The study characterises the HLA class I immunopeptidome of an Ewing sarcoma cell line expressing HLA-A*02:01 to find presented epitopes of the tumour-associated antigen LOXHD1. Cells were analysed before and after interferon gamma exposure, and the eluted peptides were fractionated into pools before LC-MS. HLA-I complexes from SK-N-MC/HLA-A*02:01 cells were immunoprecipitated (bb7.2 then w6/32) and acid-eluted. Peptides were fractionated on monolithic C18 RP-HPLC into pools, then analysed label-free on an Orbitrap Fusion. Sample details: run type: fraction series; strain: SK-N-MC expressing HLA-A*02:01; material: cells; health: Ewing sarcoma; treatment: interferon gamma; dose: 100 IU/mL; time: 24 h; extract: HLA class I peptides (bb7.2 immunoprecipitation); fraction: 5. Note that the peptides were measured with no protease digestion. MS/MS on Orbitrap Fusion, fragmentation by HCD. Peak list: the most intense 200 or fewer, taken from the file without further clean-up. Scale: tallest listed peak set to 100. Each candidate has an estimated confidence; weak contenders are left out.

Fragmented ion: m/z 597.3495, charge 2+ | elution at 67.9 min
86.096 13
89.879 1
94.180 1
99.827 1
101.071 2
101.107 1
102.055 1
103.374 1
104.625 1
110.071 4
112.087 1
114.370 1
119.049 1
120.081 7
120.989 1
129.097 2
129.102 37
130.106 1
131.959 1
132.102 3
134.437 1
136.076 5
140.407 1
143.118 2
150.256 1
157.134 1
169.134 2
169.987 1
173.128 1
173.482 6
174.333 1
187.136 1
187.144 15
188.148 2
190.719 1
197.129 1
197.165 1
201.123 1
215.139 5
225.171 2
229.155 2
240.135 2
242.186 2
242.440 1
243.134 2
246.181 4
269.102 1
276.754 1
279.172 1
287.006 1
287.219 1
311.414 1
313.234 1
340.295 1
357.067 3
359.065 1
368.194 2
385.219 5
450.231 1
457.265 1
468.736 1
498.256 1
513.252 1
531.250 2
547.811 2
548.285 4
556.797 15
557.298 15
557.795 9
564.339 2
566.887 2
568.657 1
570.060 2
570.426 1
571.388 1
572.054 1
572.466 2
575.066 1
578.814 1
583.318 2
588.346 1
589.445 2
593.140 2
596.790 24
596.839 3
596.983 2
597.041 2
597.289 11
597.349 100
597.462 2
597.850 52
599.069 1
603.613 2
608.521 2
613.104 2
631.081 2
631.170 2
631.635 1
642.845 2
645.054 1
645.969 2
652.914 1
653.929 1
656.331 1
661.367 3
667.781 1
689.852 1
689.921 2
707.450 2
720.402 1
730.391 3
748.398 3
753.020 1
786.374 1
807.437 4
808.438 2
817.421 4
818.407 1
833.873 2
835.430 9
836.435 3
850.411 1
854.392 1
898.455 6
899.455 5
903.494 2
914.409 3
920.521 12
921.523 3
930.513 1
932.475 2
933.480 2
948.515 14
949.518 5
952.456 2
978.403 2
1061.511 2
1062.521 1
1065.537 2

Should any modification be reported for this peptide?
None.

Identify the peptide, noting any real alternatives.
RLDYLSSLKV, 0.99

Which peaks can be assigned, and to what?
86.096 → Imm-L/I
101.107 → Imm-K
112.087 → Imm-R-NH3
136.076 → Imm-Y
229.155 → y2-NH3
246.181 → y2
368.194 → b3-NH3
385.219 → b3
548.285 → b4
588.346 → prec-H2O^2
597.349 → prec^2
597.850 → prec^2 isotope
661.367 → b5
720.402 → a6
730.391 → b6-H2O
748.398 → b6
807.437 → a7
808.438 → a7 isotope
817.421 → b7-H2O
818.407 → b7-NH3
835.430 → b7
836.435 → b7 isotope
920.521 → a8
921.523 → a8 isotope
930.513 → b8-H2O
948.515 → b8
949.518 → b8 isotope

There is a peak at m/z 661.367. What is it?
The peak at m/z 661.367 is assigned to b5, which represents the first 5 residues (RLDYL), charge 1+.